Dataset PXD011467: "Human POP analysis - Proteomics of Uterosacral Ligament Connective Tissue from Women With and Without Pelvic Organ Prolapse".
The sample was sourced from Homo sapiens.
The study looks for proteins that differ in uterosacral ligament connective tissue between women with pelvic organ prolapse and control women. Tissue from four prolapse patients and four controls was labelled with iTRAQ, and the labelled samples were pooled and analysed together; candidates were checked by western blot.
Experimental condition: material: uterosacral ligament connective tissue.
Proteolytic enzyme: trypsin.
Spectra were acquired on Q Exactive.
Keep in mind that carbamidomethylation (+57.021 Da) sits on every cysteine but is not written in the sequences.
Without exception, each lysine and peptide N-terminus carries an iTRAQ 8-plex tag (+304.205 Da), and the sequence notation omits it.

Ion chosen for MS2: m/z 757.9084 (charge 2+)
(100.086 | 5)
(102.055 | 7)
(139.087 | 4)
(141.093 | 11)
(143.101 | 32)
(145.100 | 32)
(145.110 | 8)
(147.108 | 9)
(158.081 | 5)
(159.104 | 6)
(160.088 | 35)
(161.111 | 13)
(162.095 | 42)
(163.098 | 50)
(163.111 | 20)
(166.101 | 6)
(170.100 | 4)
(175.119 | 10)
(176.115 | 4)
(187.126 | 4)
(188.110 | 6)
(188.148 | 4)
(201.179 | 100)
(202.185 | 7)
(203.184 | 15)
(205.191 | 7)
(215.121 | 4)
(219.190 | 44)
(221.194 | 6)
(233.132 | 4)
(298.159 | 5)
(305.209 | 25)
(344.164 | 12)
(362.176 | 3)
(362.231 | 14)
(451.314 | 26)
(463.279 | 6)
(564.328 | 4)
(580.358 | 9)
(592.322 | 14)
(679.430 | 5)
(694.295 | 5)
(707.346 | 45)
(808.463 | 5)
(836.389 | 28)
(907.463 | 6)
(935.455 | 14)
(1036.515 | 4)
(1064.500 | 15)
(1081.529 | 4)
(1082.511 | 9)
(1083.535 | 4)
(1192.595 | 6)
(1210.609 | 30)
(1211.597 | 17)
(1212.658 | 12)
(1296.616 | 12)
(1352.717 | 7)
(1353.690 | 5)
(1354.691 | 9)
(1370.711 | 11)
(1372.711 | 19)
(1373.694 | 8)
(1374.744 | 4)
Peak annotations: 451.314 is y1 +K, 580.358 is y2 +E, 679.430 is y3 +V, 808.463 is y4 +E, 362.231 is b1 +G, 463.279 is b2 +T, 592.322 is b3 +E, 707.346 is b4 +D, 836.389 is b5 +E, 935.455 is b6 +V, 1064.500 is b7 +E, 564.328 is a3, 907.463 is a6, 102.055 is imm(E), 305.209 is tag ion
Match: GTEDEVEK
Assignment confidence: 0.99
Calculated mass: 1513.8085 Da | Precursor mass error: -4.1 ppm | Backbone bonds with an ion: 7 of 7 | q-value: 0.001 | From protein: Tropomyosin beta chain (TPM2, P07951) | Location: 52-59 | Organism: Homo sapiens | Observed mass: 1513.802 Da | Residues whose order the peaks leave open: none